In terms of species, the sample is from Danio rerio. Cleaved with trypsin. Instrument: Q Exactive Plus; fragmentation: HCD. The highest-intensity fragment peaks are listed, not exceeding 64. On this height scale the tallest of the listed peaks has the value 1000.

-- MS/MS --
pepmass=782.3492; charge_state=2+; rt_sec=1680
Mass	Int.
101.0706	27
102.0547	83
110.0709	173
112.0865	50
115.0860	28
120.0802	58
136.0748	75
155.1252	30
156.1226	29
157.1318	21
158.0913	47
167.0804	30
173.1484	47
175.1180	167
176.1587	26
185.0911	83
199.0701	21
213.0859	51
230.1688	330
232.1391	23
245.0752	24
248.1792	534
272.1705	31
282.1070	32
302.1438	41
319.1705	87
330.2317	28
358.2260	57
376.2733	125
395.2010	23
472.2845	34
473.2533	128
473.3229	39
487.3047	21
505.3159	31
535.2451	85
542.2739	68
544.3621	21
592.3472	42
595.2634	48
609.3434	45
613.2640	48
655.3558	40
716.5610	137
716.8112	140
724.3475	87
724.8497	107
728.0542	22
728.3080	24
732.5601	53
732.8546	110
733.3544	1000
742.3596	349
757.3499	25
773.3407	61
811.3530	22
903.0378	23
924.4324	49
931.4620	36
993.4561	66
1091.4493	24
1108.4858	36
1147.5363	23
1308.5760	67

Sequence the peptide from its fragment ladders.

From precursor m/z 782.3492 and charge 2+, the neutral mass comes to 1562.684 Da.

y ladder from the C-terminus, baseline water + proton = 19.018:
y1 175.1180: +156.1002 = R
y2 232.1391: +57.0211 = G
y3 319.1705: +87.0314 = S
y5 535.2451: +216.0746 = a mass that would fit D + T, or E + S
y7 811.3530: +276.1079 = a mass that would fit E + F
y8 924.4324: +113.0794 = L/I
From the final y ion to the full peptide (MH+): 639.26 = a gap, left open

b-ion series, N-terminus onward, starting at 1.007 (a proton):
b1 358.2260: +357.2187 = Q with the terminal +229.16
b2 473.2533: +115.0273 = D

Across the two ladders, b 473.2533 to the complement of y 924.4324: 167.01 = S(+79.97)

That gives (+229.16)-QDS(+79.97)L(276.1079 Da)(216.0746 Da)SGR; these steps do not settle the rest. L = Leu or Ile.

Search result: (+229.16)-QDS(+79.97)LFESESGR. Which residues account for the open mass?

276.1079: FE, 276.111 by calculation
216.0746: SE, 216.075 by calculation
The peptide's calculated mass is 1562.682 Da.

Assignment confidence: 0.99
Assigned peaks: immonium Q (101.0706), immonium E (102.0547), immonium R-NH3 (112.0865), immonium F (120.0802), y1-NH3+ (158.0913), y1+ (175.1180), cleaved tag (230.1688), y2+ (232.1391), y3-NH3+ (302.1438), y3+ (319.1705), a1+ (330.2317), b1+ (358.2260), b2+ (473.2533), y5+ (535.2451), b3-H3PO4+ (542.2739), b4-H3PO4+ (655.3558), prec-H3PO4++ (733.3544), prec-H2O++ (773.3407), y7+ (811.3530), y8+ (924.4324), b6-H3PO4+ (931.4620), y9-H3PO4+ (993.4561), y10-H3PO4+ (1108.4858), b8-H3PO4+ (1147.5363)